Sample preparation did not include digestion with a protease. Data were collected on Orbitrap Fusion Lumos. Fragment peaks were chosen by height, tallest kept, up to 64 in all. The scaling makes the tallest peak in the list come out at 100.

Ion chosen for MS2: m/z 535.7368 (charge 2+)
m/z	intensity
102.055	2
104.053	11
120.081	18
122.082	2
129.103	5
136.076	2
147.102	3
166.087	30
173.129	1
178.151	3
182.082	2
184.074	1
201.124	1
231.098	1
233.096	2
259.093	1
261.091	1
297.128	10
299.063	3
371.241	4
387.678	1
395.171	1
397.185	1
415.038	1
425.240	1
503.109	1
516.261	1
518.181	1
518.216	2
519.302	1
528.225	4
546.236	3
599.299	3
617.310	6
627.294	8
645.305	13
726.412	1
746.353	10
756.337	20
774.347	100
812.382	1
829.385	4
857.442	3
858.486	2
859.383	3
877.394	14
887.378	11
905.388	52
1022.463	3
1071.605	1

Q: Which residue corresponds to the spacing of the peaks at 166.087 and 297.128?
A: The interval measures 131.041 and matches methionine (M), residue mass 131.040.

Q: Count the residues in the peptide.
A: It contains 8 residues.

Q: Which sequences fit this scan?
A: EERMVEMF
Assignment confidence: 99%

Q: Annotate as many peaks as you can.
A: 102.055: a_1 | 104.053: imm M | 120.081: imm F | 166.087: y_1 | 231.098: a_2 | 233.096: internal EM-CO | 259.093: b_2 | 261.091: internal EM | 297.128: y_2 | 387.678: b_6++ | 397.185: b_3-H2O | 516.261: internal ERMV | 528.225: b_4-H2O | 546.236: b_4 | 617.310: a_5 | 627.294: b_5-H2O | 645.305: b_5 | 746.353: a_6 | 756.337: b_6-H2O | 774.347: b_6 | 812.382: y_6 | 877.394: a_7 | 887.378: b_7-H2O | 905.388: b_7